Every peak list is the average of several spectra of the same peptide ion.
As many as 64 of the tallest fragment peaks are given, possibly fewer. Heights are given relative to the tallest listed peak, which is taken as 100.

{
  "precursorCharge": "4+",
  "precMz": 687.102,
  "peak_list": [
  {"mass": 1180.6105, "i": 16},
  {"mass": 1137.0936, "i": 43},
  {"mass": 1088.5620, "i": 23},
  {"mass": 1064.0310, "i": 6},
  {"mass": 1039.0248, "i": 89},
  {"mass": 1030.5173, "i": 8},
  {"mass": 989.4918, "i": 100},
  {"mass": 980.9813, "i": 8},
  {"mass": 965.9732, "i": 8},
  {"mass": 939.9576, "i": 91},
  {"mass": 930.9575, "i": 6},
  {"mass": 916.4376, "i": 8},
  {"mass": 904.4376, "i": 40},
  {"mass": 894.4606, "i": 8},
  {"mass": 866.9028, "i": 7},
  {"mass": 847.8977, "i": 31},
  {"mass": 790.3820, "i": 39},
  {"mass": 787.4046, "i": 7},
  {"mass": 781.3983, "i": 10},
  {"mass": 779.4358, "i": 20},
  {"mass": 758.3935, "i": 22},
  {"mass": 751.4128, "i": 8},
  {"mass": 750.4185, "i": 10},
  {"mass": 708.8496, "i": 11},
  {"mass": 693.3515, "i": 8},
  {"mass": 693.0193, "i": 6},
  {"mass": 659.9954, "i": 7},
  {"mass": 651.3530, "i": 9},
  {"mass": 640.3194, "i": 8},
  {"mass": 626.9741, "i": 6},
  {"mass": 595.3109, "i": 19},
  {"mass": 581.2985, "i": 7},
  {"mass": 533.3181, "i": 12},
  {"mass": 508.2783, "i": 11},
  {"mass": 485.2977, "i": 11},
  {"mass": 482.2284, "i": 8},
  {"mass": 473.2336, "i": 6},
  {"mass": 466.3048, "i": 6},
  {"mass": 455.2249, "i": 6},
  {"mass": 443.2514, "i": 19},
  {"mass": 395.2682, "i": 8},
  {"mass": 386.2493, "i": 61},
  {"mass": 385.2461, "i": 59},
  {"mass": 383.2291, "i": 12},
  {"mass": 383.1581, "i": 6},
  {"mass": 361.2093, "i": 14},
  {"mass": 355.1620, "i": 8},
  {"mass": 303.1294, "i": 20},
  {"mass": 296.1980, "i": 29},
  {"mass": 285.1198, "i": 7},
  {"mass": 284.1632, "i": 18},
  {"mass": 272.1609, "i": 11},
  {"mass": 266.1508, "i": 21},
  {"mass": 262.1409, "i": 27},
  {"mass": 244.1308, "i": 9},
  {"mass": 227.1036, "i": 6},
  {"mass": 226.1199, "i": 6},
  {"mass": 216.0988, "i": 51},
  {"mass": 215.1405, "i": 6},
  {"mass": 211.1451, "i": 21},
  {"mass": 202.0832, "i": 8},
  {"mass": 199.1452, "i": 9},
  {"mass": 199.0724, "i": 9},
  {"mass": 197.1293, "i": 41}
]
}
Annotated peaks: 262.1409 -> y2 +DK | 361.2093 -> y3 +V | 508.2783 -> y4 +F | 595.3109 -> y5 +S | 779.4358 -> y7 +AL | 894.4606 -> y8 +D | 640.3194 -> y11 2+ +NRD | 708.8496 -> y12 2+ +H | 790.3820 -> y13 2+ +Y | 847.8977 -> y14 2+ +D | 904.4376 -> y15 2+ +L | 939.9576 -> y16 2+ +A | 626.9741 -> y16 3+ | 989.4918 -> y17 2+ +V | 659.9954 -> y17 3+ | 1039.0248 -> y18 2+ +V | 693.0193 -> y18 3+ | 1088.5620 -> y19 2+ +V | 1137.0936 -> y20 2+ +P | 758.3935 -> y20 3+ | 1180.6105 -> y21 2+ +S | 787.4046 -> y21 3+ | 272.1609 -> b3 +AVT | 473.2336 -> b5 +NS | 244.1308 -> y2-H2O | 930.9575 -> y16-H2O 2+ | 980.9813 -> y17-NH3 2+ | 1030.5173 -> y18-NH3 2+ | 455.2249 -> b5-H2O | 651.3530 -> b7-H2O | 750.4185 -> b8-H2O | 197.1293 -> internal-PV | 199.1452 -> internal-VV | 202.0832 -> internal-NS | 216.0988 -> internal-TN | 266.1508 -> internal-SPV-H2O | 284.1632 -> internal-SPV | 285.1198 -> internal-TNS-H2O | 296.1980 -> internal-PVV | 303.1294 -> internal-TNS | 383.2291 -> internal-SPVV | 395.2682 -> internal-PVVV | 466.3048 -> internal-PVVVA | 693.3515 -> y18 3+ 13C | 751.4128 -> b8-H2O 13C
Best hit: AVTNSPVVVALDYHNRDDALSFVDK (almost certain)
Explained intensity: 78%; Backbone bonds with an ion: 18 of 24

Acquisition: The sample analysed here came from Escherichia coli. The spectra were recorded with HCD fragmentation.